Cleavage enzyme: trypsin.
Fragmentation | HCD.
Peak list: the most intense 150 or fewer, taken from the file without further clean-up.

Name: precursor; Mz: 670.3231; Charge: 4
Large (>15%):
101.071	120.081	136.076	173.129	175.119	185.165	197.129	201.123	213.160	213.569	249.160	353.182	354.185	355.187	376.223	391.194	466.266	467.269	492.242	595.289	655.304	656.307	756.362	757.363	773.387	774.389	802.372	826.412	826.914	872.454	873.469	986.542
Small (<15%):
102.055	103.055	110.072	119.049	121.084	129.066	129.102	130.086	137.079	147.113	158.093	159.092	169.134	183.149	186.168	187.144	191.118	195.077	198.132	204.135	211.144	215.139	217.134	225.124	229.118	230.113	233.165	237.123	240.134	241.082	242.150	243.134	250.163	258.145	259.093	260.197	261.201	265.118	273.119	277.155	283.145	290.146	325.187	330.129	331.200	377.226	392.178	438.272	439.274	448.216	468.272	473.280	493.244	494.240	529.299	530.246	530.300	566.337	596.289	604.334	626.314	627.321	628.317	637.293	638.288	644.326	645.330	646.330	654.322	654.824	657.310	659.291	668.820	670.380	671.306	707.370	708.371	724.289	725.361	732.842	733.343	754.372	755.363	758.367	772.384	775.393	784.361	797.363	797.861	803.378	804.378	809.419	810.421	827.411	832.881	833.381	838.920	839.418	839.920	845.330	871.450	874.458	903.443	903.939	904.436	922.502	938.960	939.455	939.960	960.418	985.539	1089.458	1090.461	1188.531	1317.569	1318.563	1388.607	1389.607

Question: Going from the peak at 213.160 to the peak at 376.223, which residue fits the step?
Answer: Spacing 163.063 -> tyrosine (Y), residue mass 163.063.

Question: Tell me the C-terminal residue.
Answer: Arginine, R.

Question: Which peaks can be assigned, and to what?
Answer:
y1 +R	175.119
y2 +D	290.146
y3 +T	391.194
y4 +T	492.242
y5 +Y	655.304
y6 +F	802.372
b2 +VL	213.160
b3 +Y	376.223
b5 +ID	604.334
b14++	774.389
b15++ +E	838.920
b16++ +E	903.443
b17++ +A	938.960
y1-NH3	158.093
y2-NH3	273.119
y5-H2O	637.293
y6-H2O	784.361
a2	185.165
int(ID-CO)	201.123
int(ID)	229.118
int(YT-CO)	237.123
int(EE-H2O)	241.082
int(LY-CO)	249.160
int(EE)	259.093
int(YT)	265.118
int(LY)	277.155
int(EEA)	330.129
imm(E)	102.055
imm(H)	110.072
imm(F)	120.081
imm(Y)	136.076
imm(F) 13C	121.084
imm(Y) 13C	137.079
a2 13C	186.168
int(LY-CO) 13C	250.163
b3 13C	377.226
y4 13C	493.244
y5 13C	656.307
y5 13C2	657.310
y6 13C	803.378
y6 13C2	804.378
b15++ 13C	839.418
b15++ 13C2	839.920
b16++ 13C	903.939
b16++ 13C2	904.436
b17++ 13C	939.455
b17++ 13C2	939.960

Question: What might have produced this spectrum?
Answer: VLYIDIDIHHGDGVEEAFYTTDR
Probability correct: 99%
Next best: -
Probable second peptide in the scan: VHYENNSPFLTITSMTR (3+, m/z 670.66): y4 494.240, y5 595.289, y6 708.371, y7 809.419, y8 922.502